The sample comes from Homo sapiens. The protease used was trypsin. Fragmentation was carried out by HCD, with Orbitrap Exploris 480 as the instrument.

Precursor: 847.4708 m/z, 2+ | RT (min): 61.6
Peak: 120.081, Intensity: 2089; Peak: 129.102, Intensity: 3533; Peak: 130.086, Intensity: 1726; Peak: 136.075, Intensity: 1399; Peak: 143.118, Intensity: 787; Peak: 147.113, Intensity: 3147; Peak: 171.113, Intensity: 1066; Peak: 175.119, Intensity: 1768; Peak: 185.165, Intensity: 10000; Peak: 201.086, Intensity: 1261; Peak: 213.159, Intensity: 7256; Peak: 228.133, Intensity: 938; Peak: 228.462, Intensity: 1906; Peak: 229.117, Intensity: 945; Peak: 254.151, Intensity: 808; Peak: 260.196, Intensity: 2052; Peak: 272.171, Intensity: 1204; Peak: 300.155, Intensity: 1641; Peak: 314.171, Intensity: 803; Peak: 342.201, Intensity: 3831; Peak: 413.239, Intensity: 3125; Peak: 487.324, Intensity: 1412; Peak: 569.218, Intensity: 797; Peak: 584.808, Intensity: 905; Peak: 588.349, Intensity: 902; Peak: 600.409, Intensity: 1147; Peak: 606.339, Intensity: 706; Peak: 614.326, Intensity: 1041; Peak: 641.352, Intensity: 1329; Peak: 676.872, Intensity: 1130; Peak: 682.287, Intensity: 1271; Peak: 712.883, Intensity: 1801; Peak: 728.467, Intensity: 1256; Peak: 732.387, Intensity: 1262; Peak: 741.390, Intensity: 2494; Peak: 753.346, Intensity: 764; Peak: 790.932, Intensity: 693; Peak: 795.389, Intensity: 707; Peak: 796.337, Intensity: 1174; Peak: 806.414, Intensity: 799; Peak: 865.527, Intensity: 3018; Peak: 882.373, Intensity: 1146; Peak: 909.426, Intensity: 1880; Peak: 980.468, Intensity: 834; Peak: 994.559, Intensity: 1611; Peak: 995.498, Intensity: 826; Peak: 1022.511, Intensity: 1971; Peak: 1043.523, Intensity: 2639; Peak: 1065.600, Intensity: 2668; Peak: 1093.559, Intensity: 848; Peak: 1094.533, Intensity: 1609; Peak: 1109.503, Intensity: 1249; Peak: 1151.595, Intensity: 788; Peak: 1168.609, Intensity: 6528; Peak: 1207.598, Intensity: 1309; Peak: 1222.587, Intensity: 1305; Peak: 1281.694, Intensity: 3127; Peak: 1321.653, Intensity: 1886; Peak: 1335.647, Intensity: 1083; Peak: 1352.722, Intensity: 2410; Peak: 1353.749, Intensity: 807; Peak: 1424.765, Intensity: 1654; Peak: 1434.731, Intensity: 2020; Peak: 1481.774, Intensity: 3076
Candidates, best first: {"LVEALCAEHQINLIK": "99%"}
Modifications: none; Matched intensity: 69%; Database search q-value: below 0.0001; Organism: Homo sapiens
Peaks accounted for: 185.17 a2 | 213.16 b2 | 1168.61 y10 | 342.20 b3 | 129.10 y1-H2O | 147.11 y1 | 1281.69 y11 | 413.24 b4 | 1481.77 y13 | 865.53 y7 | 1065.60 y9 | 741.39 y13^2+ | 1352.72 y12 | 260.20 y2 | 1434.73 b13 | 1321.65 b12 | 130.09 y1-NH3 | 300.16 internal VEA | 994.56 y8 | 1094.53 b10 | 487.32 y4 | 641.35 y11^2+ | 1207.60 b11 | 732.39 y13-H2O^2+ | 201.09 internal EA | 728.47 y6 | 600.41 y5 | 676.87 y12^2+ | 229.12 internal VE | 228.13 internal IN | 584.81 y10^2+ | 314.17 internal EAL | 1151.60 y10-NH3 | 790.93 y14^2+